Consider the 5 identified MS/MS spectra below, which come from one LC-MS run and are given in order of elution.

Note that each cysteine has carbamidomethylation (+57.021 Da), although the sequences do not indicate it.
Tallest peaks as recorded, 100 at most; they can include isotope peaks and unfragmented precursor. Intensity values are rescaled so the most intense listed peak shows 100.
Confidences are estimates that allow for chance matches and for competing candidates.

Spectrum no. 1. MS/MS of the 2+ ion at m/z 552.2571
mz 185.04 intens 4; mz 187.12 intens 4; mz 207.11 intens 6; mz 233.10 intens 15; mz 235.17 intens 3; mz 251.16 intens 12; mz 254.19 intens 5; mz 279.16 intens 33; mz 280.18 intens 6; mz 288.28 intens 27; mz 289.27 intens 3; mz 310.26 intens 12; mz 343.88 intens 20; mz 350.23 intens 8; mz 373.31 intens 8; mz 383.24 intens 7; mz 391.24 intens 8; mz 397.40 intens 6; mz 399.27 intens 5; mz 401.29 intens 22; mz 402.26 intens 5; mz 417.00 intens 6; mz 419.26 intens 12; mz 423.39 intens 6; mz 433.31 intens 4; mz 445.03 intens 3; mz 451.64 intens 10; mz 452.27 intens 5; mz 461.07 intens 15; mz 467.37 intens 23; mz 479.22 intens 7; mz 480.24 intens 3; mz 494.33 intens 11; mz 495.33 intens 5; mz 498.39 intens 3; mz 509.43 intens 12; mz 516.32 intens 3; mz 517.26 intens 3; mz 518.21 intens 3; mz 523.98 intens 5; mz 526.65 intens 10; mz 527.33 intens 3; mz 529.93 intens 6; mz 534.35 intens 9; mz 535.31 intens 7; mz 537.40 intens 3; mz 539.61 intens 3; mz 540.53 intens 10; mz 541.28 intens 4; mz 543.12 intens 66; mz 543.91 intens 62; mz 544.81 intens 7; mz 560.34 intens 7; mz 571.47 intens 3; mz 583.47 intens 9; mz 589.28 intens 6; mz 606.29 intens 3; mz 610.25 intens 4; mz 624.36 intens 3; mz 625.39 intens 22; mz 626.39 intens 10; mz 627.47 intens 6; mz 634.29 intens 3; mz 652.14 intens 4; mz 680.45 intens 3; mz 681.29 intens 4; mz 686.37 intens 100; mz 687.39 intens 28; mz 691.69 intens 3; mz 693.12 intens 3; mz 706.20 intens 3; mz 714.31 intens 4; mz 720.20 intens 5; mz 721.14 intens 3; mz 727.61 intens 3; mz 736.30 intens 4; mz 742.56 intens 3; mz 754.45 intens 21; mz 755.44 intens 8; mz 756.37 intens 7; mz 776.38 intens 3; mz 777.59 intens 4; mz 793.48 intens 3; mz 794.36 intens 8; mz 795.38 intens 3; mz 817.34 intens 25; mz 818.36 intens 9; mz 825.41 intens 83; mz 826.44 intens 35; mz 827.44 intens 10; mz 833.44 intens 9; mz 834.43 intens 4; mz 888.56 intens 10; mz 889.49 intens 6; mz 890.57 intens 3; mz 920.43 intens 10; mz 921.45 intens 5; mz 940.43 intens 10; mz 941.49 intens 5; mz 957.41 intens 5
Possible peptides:
1. YDAEMAIYK, 0.99
Theoretical neutral mass: 1102.5005 Da | Error: -0.8 ppm | Matched intensity: 35% | Observed mass: 1102.500 Da
Peak annotations: 251.16 -> a2, 279.16 -> b2, 310.26 -> y2, 350.23 -> b3, 423.39 -> y3, 479.22 -> b4, 480.24 -> b4+i, 494.33 -> y4, 495.33 -> y4+i, 543.12 -> prec-H2O^2, 610.25 -> b5, 625.39 -> y5, 626.39 -> y5+i, 681.29 -> b6, 754.45 -> y6, 755.44 -> y6+i, 776.38 -> b7-H2O, 794.36 -> b7, 795.38 -> b7+i, 825.41 -> y7, 826.44 -> y7+i, 940.43 -> y8, 941.49 -> y8+i, 957.41 -> b8

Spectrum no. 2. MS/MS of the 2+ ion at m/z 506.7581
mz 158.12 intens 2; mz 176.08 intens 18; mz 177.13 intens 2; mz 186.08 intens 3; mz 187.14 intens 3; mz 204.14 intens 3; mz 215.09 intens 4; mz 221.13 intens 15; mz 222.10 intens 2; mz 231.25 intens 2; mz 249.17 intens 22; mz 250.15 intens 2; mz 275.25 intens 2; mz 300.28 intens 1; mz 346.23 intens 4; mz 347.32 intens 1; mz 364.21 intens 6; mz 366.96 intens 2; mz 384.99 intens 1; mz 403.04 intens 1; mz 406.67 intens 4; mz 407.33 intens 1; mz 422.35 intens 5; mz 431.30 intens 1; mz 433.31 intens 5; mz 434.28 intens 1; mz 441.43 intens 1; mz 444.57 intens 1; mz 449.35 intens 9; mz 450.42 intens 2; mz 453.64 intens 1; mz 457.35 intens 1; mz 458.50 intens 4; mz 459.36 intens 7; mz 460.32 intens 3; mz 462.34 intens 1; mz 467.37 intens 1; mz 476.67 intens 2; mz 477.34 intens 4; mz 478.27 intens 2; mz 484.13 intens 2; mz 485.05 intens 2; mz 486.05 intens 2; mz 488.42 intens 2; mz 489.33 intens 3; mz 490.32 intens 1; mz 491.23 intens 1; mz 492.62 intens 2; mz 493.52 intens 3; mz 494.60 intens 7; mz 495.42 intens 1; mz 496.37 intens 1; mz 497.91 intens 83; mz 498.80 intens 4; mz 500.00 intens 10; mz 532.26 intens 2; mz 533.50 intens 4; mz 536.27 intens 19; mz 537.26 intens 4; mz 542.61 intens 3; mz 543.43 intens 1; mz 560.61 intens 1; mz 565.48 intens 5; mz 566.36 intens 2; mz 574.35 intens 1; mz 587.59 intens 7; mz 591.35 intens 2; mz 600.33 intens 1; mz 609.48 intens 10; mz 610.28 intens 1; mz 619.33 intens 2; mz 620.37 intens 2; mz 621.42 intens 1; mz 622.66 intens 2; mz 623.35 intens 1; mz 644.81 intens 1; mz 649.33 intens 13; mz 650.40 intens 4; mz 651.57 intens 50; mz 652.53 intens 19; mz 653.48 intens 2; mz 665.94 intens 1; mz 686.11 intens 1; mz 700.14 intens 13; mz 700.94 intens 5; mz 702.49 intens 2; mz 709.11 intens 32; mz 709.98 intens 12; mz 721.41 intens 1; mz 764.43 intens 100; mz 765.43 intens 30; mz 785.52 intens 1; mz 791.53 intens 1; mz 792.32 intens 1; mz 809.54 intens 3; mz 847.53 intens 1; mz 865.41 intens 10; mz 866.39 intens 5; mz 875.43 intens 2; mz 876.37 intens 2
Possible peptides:
1. FTDINFAGK, 0.99
Theoretical neutral mass: 1011.5025 Da | Error: -0.9 ppm | Matched intensity: 54% | Observed mass: 1011.502 Da
Peak annotations: 186.08 -> y2-H2O, 187.14 -> y2-NH3, 204.14 -> y2, 221.13 -> a2, 249.17 -> b2, 346.23 -> b3-H2O, 364.21 -> b3, 422.35 -> y4, 433.31 -> y8^2, 449.35 -> a4, 459.36 -> b4-H2O, 477.34 -> b4, 497.91 -> prec-H2O^2, 536.27 -> y5, 537.26 -> y5+i, 649.33 -> y6, 650.40 -> y6+i, 764.43 -> y7, 765.43 -> y7+i, 809.54 -> b7, 865.41 -> y8, 866.39 -> b8

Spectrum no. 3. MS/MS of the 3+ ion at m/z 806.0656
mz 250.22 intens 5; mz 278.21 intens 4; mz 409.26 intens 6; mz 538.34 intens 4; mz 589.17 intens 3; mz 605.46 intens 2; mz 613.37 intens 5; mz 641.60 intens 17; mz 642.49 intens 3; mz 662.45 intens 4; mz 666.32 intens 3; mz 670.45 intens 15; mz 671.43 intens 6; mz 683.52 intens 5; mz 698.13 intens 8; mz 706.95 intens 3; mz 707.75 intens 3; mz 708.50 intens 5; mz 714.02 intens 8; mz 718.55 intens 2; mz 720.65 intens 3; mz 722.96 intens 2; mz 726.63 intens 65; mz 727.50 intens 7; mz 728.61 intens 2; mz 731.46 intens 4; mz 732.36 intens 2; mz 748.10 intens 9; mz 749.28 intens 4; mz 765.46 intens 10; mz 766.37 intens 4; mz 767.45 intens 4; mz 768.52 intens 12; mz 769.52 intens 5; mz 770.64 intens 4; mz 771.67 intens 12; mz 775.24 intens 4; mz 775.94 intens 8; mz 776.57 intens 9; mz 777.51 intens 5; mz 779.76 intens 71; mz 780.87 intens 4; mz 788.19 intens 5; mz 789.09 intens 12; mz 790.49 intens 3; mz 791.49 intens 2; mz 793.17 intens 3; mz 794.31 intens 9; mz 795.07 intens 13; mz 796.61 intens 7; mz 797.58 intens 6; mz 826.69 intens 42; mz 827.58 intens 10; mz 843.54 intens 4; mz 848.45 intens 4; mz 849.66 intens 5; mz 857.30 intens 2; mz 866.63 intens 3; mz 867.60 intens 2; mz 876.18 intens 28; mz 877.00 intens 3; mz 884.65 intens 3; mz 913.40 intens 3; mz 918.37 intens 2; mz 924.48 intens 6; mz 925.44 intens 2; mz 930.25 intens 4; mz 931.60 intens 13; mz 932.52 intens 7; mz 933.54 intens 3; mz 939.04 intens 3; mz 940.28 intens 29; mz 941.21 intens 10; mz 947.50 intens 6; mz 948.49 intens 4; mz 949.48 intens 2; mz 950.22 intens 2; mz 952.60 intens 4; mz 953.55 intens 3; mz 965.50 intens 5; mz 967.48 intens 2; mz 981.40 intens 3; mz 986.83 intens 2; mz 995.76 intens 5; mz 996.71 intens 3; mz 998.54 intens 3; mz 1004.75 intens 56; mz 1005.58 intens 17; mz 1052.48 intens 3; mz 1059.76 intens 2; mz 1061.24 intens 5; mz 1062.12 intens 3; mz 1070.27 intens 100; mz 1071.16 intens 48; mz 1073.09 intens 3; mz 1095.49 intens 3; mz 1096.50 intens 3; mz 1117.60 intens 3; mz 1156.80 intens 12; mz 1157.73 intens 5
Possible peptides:
1. NYMEQVTVGLSQNPHLTVEEK, 0.99
Theoretical neutral mass: 2415.1740 Da | Error: +0.4 ppm | Matched intensity: 45% | Observed mass: 2415.175 Da
Peak annotations: 278.21 -> b2, 409.26 -> b3, 538.34 -> b4, 605.46 -> y5, 641.60 -> y11^2, 666.32 -> b5, 670.45 -> y18^3, 698.13 -> y12^2, 718.55 -> y6, 726.63 -> y13^2, 765.46 -> b6, 766.37 -> b6+i, 775.94 -> y14^2, 826.69 -> y15^2, 876.18 -> y16^2, 940.28 -> y17^2, 952.60 -> y8, 953.55 -> y8+i, 965.50 -> b8, 1004.75 -> y18^2, 1070.27 -> y19^2

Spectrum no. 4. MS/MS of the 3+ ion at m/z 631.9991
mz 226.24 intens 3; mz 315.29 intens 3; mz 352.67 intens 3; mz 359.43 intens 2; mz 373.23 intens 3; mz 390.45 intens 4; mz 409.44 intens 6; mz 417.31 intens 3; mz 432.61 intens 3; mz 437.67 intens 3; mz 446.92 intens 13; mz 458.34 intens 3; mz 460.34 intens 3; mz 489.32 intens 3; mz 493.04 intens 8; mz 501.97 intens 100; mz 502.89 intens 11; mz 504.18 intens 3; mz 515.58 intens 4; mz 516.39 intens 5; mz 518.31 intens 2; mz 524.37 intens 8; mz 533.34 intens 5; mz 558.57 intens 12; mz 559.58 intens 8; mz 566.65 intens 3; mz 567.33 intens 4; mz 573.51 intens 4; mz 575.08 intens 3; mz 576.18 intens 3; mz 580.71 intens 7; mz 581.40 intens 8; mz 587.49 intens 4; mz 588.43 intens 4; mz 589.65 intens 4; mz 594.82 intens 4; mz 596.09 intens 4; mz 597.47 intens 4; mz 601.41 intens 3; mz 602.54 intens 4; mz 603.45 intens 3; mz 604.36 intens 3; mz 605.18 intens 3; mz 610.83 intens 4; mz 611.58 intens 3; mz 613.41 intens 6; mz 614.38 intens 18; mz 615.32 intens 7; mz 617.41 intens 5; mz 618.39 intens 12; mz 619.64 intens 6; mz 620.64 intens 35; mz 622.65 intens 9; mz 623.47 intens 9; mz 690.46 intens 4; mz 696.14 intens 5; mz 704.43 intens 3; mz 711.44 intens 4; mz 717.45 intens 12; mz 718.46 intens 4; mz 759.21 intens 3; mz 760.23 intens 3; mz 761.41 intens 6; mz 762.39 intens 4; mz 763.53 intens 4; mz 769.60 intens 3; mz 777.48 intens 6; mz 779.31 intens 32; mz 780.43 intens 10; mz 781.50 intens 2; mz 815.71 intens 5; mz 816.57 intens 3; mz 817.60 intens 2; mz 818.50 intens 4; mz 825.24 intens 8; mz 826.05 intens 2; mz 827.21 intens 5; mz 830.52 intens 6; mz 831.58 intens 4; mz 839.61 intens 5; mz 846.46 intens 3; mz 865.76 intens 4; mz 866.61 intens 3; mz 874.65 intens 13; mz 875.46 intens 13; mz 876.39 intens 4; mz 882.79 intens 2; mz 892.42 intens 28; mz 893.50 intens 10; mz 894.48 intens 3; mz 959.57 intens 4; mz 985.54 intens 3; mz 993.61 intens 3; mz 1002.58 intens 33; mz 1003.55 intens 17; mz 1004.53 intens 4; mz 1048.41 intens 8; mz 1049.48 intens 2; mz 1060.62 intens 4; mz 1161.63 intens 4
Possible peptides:
1. ENM(ox)IQFLPQSMSLLVK, 0.99
Theoretical neutral mass: 1892.9740 Da | Error: +0.8 ppm | Matched intensity: 41% | Observed mass: 1892.975 Da
Peak annotations: 446.92 -> b7^2, 493.04 -> y9-H2O^2, 501.97 -> y9^2, 504.18 -> b4, 558.57 -> y10^2, 614.38 -> b5-H2O, 690.46 -> y6, 777.48 -> y7, 779.31 -> b6, 780.43 -> b6+i, 892.42 -> b7, 893.50 -> b7+i, 1002.58 -> y9, 1003.55 -> y9+i

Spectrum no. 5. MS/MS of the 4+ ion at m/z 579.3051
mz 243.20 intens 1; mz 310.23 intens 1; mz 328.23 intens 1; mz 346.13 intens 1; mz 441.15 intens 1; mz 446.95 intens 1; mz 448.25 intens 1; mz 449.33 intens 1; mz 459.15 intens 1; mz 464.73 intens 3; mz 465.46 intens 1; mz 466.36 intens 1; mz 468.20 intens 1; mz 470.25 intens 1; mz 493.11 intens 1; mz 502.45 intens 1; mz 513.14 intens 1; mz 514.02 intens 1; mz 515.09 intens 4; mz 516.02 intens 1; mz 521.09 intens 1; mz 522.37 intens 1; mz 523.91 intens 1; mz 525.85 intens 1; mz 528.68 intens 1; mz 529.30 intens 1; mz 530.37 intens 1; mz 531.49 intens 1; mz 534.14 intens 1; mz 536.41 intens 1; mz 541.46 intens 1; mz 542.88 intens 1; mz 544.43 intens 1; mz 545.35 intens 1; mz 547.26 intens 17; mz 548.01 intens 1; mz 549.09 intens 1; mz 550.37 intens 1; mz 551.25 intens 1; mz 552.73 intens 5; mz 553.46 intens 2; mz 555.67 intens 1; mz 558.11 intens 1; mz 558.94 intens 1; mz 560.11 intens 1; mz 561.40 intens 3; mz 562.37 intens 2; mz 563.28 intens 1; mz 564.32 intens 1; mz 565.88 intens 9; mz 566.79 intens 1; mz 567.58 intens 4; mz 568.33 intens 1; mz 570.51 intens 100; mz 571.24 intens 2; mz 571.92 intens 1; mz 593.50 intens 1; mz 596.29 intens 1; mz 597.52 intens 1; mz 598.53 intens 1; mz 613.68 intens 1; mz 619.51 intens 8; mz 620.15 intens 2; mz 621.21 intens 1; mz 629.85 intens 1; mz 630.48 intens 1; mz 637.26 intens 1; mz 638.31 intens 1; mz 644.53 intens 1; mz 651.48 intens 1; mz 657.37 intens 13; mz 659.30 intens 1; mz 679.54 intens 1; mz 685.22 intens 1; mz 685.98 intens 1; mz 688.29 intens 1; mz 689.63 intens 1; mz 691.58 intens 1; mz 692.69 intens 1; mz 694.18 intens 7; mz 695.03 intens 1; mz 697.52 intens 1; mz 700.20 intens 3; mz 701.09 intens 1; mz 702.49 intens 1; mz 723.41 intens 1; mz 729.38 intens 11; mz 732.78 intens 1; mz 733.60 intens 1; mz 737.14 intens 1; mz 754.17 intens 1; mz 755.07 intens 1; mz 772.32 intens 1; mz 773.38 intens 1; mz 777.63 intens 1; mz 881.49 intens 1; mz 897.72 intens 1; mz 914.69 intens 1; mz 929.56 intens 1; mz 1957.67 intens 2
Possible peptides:
1. (ac)-SSELEALRQETEQLKNQIR, 0.90
Theoretical neutral mass: 2313.1925 Da | Error: -0.5 ppm | Matched intensity: 58% | Observed mass: 2313.191 Da
Peak annotations: 464.73 -> b8^2, 552.73 -> y13^3, 570.51 -> y14-H2O^3, 571.24 -> b5-NH3, 619.51 -> y15^3, 657.37 -> y16^3, 700.20 -> y17^3, 729.38 -> y18^3

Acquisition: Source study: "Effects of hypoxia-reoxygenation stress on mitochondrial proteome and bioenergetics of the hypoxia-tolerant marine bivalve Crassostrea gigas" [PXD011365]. Source species: Magallana gigas. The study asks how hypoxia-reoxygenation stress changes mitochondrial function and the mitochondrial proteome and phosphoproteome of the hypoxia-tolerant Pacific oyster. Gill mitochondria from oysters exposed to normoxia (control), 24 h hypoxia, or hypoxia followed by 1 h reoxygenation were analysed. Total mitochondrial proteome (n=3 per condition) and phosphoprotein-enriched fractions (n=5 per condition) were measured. For digestion, trypsin was used. The experiment used CID for fragmentation. Fragment masses are of low resolution, good to about 0.5 m/z.